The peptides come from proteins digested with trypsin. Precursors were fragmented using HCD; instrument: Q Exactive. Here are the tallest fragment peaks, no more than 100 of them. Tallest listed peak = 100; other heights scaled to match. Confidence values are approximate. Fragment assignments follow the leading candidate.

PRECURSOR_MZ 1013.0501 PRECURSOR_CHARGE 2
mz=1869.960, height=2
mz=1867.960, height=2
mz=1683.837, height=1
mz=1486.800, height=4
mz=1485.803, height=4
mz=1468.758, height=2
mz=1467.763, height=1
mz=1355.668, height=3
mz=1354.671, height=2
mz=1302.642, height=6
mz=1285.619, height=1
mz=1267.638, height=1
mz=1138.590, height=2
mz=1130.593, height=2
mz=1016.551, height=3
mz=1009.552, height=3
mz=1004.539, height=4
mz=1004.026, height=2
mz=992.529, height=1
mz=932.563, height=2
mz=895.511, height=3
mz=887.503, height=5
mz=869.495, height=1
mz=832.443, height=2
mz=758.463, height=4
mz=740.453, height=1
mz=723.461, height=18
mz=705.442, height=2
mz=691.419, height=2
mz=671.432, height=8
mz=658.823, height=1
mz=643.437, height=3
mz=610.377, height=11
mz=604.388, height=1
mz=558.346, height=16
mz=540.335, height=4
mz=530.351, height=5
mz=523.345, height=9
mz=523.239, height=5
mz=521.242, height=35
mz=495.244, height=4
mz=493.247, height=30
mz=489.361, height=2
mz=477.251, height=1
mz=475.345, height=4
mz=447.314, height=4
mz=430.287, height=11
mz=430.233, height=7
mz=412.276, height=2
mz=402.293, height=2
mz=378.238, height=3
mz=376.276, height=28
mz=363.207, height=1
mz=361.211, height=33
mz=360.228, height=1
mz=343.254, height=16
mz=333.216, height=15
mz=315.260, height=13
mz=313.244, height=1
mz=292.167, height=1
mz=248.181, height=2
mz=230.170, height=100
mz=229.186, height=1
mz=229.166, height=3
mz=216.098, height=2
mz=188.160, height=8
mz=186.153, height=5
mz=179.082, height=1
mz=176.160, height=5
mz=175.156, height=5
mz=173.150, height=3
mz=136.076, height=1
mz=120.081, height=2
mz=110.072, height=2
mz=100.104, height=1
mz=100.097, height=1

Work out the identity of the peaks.
ion	m/z
y1	376.28
y2	523.35
y3	610.38
y4	723.46
y6	895.51
y7	1009.55
y8	1138.59
y9	1267.64
y10	1354.67
y11	1467.76
b1	343.25
b2	430.29
b3	558.35
b4	671.43
b5	758.46
b6	887.50
b7	1016.55
b8	1130.59
b10	1302.64
y7-NH3	992.53
b2-H2O	412.28
b3-H2O	540.34
b5-H2O	740.45
b6-H2O	869.50
b10-NH3	1285.62
a1	315.26
a2	402.29
a3	530.35
a4	643.44
precursor-NH3++	1004.54
Imm-F	120.08
whole tag	230.17
y10 isotope	1355.67
y11 isotope	1468.76

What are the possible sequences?
[TMT6plex]-ISQLSEENGDLSFK[TMT6plex] (firm, 99%)

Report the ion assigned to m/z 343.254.
The ion b1 gives the peak at m/z 343.254; it corresponds to the first residue (I), charge 1+.

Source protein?
Nuclear mitotic apparatus protein 1 (Numa1, E9Q7G0), residues 311 to 324.

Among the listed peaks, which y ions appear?
y1, y2, y3, y4, y6, y7, y8, y9, y10 and y11.